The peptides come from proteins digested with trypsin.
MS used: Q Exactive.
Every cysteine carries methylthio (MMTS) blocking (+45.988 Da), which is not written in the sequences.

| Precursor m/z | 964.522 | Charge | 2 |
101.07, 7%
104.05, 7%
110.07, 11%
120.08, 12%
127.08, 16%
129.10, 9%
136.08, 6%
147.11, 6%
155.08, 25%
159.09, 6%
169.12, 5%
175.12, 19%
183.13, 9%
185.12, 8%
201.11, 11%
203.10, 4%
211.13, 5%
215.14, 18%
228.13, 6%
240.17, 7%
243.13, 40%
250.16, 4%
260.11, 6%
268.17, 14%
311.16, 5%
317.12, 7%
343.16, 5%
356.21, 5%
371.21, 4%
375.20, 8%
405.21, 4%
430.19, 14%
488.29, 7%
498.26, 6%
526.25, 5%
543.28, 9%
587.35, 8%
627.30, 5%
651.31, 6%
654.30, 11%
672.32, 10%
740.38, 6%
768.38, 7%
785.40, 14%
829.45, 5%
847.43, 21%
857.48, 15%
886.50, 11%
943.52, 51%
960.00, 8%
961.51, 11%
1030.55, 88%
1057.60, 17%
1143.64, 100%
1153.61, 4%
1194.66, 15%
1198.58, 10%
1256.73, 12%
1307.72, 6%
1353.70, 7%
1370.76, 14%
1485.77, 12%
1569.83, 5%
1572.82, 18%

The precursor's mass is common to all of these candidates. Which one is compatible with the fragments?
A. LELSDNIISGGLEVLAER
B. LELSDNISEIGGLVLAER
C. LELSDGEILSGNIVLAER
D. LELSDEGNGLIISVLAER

Choice A, LELSDNIISGGLEVLAER. Count the b and y ions that match: 16 for A, 13 for B, 9 for C and 9 for D.

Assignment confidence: 99%
Annotated peaks:
| m/z | ion |
|---|---|
| 1143.64 | y11 |
| 1030.55 | y10 |
| 943.52 | y9 |
| 243.13 | b2 |
| 175.12 | y1 |
| 215.14 | a2 |
| 1572.82 | y15 |
| 430.19 | int LSDN |
| 785.40 | b7 |
| 1370.76 | y13 |
| 1256.73 | y12 |
| 1485.77 | y14 |
| 654.30 | b6-H2O |
| 886.50 | y8 |
| 672.32 | b6 |
| 375.20 | y3 |
| 587.35 | y5 |
| 488.29 | y4 |
| 768.38 | b7-NH3 |
| 228.13 | int NI |
| 356.21 | b3 |
| 343.16 | int DNI |